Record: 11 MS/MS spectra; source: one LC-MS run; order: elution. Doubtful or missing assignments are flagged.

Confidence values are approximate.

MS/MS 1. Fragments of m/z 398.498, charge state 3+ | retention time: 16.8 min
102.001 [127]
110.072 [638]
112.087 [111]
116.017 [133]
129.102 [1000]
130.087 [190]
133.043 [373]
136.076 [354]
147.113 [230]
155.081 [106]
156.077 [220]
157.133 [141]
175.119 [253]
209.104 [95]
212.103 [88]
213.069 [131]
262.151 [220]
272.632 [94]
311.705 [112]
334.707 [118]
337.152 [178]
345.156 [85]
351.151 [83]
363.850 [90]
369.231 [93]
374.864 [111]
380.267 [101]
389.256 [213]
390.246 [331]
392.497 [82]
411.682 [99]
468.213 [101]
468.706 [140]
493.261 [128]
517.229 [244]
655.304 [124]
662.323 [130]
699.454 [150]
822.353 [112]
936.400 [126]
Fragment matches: imm(H) at 110.072; y1-H2O at 129.102; y1-NH3 at 130.087; a1 at 133.043; imm(Y) at 136.076; y1 at 147.113; y8 3+ at 345.156; prec-H2O 3+ at 392.497; y6 2+ at 411.682; y7 2+ at 468.706; y8 2+ at 517.229; y5 at 662.323; y6 at 822.353; y7 at 936.400
Peptide candidates:
#1 C(+57.02)PNC(+57.02)GTH(+57.02)YK	70%
#2 anything else	30%

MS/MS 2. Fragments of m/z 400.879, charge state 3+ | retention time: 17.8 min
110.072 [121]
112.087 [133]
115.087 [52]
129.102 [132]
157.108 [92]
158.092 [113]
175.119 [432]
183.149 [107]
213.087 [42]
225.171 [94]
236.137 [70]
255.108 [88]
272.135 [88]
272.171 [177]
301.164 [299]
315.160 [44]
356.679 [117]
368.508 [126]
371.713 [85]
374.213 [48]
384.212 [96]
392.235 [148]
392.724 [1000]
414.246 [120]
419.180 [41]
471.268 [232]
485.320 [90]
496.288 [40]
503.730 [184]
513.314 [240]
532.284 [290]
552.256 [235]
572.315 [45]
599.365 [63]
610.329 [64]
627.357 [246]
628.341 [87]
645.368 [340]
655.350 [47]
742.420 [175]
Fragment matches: none made
Peptide candidates: unassigned

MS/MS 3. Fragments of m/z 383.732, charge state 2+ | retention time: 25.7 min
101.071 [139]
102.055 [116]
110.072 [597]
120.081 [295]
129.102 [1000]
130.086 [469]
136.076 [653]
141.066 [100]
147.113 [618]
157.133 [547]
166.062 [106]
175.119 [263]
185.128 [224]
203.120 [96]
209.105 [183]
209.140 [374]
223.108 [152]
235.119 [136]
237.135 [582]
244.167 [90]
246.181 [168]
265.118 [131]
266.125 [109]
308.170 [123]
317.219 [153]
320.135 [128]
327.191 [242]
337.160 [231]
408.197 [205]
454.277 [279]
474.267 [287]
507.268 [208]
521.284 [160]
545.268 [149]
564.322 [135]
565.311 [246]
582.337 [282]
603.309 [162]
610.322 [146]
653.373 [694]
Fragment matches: imm(Q) at 101.071; imm(H) at 110.072; y1-H2O at 129.102; y1-NH3 at 130.086; y1 at 147.113; a2 at 157.133; b2 at 185.128; internal HA at 209.105; y2 at 246.181; internal QH at 266.125; internal HAV at 308.170; y3 at 317.219; y6 2+ at 327.191; internal AQH at 337.160; internal AQHA at 408.197; y4 at 454.277; b5 at 521.284; y5-NH3 at 565.311; y5 at 582.337; y6 at 653.373
Peptide candidates:
#1 LAQHAVK	99%
Mods: none; Share of listed intensity explained: 61%

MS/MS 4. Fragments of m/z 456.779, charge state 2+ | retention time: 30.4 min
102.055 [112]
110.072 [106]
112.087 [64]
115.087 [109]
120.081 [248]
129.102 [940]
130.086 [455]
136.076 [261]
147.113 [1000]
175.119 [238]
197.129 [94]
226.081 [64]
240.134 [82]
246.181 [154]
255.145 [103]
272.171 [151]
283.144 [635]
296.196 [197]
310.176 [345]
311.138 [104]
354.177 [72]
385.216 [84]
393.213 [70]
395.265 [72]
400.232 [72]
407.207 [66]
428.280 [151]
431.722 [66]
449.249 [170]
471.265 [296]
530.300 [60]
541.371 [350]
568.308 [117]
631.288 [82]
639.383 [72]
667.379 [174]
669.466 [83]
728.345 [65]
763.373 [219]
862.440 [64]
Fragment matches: y1-H2O at 129.102; y1-NH3 at 130.086; y1 at 147.113; b2-H2O at 226.081; y2 at 246.181; internal PVV at 296.196; b3-H2O at 354.177; internal PVVV at 395.265; y5 at 541.371; b5 at 568.308; a6 at 639.383; b6 at 667.379; y6 at 669.466
Peptide candidates:
#1 (+27.99)-SQKPVVVK	90%
Mods: formylation on the N-terminus; Share of listed intensity explained: 48%

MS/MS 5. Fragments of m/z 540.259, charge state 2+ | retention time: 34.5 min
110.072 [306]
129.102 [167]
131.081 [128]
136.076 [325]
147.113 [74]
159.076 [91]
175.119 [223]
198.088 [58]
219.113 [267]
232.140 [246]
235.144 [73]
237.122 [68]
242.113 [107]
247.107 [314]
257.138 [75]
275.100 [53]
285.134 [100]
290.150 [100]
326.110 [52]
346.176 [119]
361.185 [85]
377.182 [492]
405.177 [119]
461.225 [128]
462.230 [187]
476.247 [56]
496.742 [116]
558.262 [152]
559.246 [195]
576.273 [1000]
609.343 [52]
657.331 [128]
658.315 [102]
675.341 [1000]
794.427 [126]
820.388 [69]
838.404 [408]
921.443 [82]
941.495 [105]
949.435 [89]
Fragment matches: a2 at 131.081; imm(Y) at 136.076; b2 at 159.076; y1 at 175.119; internal T(-18.01)Y-CO at 219.113; y2 at 232.140; b3 at 242.113; internal T(-18.01)Y at 247.107; internal T(-18.01)YV at 346.176; y3 at 361.185; a4 at 377.182; b4 at 405.177; y8 2+ at 461.225; y4 at 462.230; y9 2+ at 496.742; y5-H2O at 558.262; y5-NH3 at 559.246; y5 at 576.273; y6-H2O at 657.331; y6-NH3 at 658.315; y6 at 675.341; y7-H2O at 820.388; y7 at 838.404; y8 at 921.443
Peptide candidates:
#1 SAT(-18.01)YVNTEGR	90%
Mods: dehydration on T3; Share of listed intensity explained: 80%

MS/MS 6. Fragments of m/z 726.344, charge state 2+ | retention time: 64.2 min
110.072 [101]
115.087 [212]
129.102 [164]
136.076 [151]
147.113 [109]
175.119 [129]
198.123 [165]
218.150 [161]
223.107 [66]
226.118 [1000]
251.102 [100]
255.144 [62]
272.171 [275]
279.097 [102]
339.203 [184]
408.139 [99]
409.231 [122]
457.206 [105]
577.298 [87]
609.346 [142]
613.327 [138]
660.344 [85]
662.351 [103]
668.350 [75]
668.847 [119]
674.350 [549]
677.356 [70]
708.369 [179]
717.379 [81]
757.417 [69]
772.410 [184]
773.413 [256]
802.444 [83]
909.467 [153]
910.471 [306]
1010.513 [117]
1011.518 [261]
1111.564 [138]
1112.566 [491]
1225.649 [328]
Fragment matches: y1-H2O at 129.102; imm(Y) at 136.076; y1 at 147.113; y2 at 218.150; a2 at 251.102; b2 at 279.097; b3 at 408.139; y5 at 577.298; y6 at 674.350; y7 at 802.444
Peptide candidates:
#1 (+27.99)-SYENQKPPFDAK	85%
#2 anything else	15%
Mods: formylation on the N-terminus; Share of listed intensity explained: 22%

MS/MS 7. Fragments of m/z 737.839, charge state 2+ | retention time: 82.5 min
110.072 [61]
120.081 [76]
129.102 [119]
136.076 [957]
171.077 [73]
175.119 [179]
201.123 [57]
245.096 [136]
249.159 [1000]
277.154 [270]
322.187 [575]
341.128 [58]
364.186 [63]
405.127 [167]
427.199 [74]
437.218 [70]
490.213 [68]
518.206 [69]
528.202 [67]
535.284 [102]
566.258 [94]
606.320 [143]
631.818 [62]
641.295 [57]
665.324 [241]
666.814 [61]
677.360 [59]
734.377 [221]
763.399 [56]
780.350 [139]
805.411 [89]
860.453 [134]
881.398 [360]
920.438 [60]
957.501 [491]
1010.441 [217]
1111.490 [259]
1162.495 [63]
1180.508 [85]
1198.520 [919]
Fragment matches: imm(F) at 120.081; imm(Y) at 136.076; y1 at 175.119; internal LS at 201.123; a2 at 249.159; b2 at 277.154; y2 at 322.187; b3 at 364.186; y3 at 437.218; y4 at 566.258; y5 at 665.324; y6 at 780.350; y7 at 881.398; y8 at 1010.441; y9 at 1111.490; y10-H2O at 1180.508; y10 at 1198.520
Peptide candidates:
#1 YLSTETDVEDFR	99%
Mods: none; Share of listed intensity explained: 69%

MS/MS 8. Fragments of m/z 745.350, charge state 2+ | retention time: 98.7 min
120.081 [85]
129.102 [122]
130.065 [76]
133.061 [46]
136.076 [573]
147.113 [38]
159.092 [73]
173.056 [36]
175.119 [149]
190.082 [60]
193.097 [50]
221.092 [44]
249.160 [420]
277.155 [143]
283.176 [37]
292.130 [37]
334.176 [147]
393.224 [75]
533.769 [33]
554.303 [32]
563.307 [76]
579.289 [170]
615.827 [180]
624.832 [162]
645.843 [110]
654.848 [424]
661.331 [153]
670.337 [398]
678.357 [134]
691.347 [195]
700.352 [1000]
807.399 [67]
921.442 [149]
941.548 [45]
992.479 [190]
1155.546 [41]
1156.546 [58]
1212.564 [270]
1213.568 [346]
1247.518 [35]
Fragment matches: imm(F) at 120.081; imm(Y) at 136.076; y1 at 175.119; internal GY-CO at 193.097; internal GY at 221.092; a2 at 249.160; b2 at 277.155; internal GYA at 292.130; b3 at 334.176; y3 at 393.224; y5 at 579.289; y6-NH3 at 661.331; y6 at 678.357; y7 at 807.399; y8 at 921.442; y9 at 992.479; y10 at 1155.546; y10 iso1 at 1156.546; y11 at 1212.564; y11 iso1 at 1213.568
Peptide candidates:
#1 YLGYANEVGEAFR at M+1	50%
#2 anything else	50%

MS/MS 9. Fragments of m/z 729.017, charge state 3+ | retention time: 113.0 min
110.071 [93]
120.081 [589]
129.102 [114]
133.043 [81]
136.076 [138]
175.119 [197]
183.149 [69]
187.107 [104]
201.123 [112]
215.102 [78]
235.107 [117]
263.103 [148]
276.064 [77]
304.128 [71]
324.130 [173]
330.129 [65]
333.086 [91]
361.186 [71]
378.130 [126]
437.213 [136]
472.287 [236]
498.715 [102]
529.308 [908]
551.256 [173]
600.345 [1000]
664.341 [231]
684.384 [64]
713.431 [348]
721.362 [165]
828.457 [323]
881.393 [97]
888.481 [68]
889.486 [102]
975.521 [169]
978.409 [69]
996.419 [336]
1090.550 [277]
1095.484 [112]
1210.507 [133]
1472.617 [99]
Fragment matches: imm(H) at 110.071; imm(F) at 120.081; imm(C(cam)) at 133.043; y1 at 175.119; internal DV-CO at 187.107; internal SI at 201.123; internal DV at 215.102; internal DF-CO at 235.107; internal DF at 263.103; internal C(+57.02)D at 276.064; b2 at 324.130; internal DVD at 330.129; internal GC(+57.02)D at 333.086; b6 2+ at 361.186; internal DFD at 378.130; b3 at 437.213; y4 at 472.287; b8 2+ at 498.715; y5 at 529.308; b4 at 551.256; y6 at 600.345; b5 at 664.341; y7 at 713.431; b6 at 721.362; y8 at 828.457; b7 at 881.393; y9 at 975.521; b8-H2O at 978.409; b8 at 996.419; y10 at 1090.550; b9 at 1095.484; b10 at 1210.507; b12 at 1472.617
Peptide candidates:
#1 EH(+57.02)INLGC(+57.02)DVDFDIAGPSIR	50%
#2 (+57.02)-EHINLGC(+57.02)DVDFDIAGPSIR	15%
#3 E(+57.02)HINLGC(+57.02)DVDFDIAGPSIR	10%
#4 anything else	25%
The site of the modification is ambiguous.

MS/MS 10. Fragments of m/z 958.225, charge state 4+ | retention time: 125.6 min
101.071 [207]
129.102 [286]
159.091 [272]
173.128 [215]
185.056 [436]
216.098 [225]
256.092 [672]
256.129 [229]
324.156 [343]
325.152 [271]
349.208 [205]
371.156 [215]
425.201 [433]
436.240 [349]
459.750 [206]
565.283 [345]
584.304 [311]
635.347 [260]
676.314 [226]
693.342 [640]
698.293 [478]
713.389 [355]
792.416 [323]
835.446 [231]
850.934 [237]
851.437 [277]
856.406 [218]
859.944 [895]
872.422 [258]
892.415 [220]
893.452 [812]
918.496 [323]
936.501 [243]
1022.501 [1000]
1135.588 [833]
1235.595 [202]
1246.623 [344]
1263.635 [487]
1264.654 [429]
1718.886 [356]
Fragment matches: imm(Q) at 101.071; y1-H2O at 129.102; b2-H2O at 185.056; internal SQ at 216.098; b3-H2O at 256.092; internal SAP at 256.129; internal PPE at 324.156; y3 at 349.208; b4 at 371.156; internal PPET at 425.201; y4 at 436.240; y5 at 565.283; internal PGTSIQ at 584.304; y6-NH3 at 676.314; y6 at 693.342; b7 at 698.293; y7 at 792.416; y16-H2O 2+ at 850.934; y16-NH3 2+ at 851.437; y16 2+ at 859.944; y8 at 893.452; y9 at 1022.501; y10 at 1135.588; y11-NH3 at 1246.623; y11 at 1263.635; y16 at 1718.886
Peptide candidates:
#1 DSAPPETPLSLTLSQN(+0.98)GTTEAPGTSIQLETVQESTTK	80%
#2 anything else	20%

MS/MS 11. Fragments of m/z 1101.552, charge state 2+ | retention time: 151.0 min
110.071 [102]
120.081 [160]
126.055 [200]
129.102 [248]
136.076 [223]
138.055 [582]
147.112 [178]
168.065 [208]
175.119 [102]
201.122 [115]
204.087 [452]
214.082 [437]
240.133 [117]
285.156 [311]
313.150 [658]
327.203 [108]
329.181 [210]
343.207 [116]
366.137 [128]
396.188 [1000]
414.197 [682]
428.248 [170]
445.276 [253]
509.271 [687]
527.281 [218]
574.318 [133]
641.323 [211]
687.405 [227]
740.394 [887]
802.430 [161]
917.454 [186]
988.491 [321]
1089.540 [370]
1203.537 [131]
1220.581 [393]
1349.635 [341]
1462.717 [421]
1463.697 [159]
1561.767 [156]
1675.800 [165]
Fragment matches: y1-H2O at 129.102; y1 at 147.112; internal VT at 201.122; b3 at 214.082; a4 at 285.156; b4 at 313.150; internal LNV at 327.203; internal TLN at 329.181; b5-H2O at 396.188; b5 at 414.197; y4-NH3 at 428.248; y4 at 445.276; b6-H2O at 509.271; b6 at 527.281; y5 at 574.318; b7 at 641.323; y6 at 687.405; b8 at 740.394; y7 at 802.430; y8 at 917.454; y9 at 988.491; y10 at 1089.540; y11 at 1220.581; y12 at 1349.635; y13 at 1462.717; y14 at 1561.767
Peptide candidates:
#1 (+27.99)-GAGVTLNVLEMTADDLENALK	90%
Mods: formylation on the N-terminus; Share of listed intensity explained: 76%

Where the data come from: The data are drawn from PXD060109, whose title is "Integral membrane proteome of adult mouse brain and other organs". The biological material was derived from Mus musculus. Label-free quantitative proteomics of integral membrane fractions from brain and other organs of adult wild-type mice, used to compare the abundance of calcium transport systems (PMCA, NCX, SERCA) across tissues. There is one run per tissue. Proteolysis: trypsin.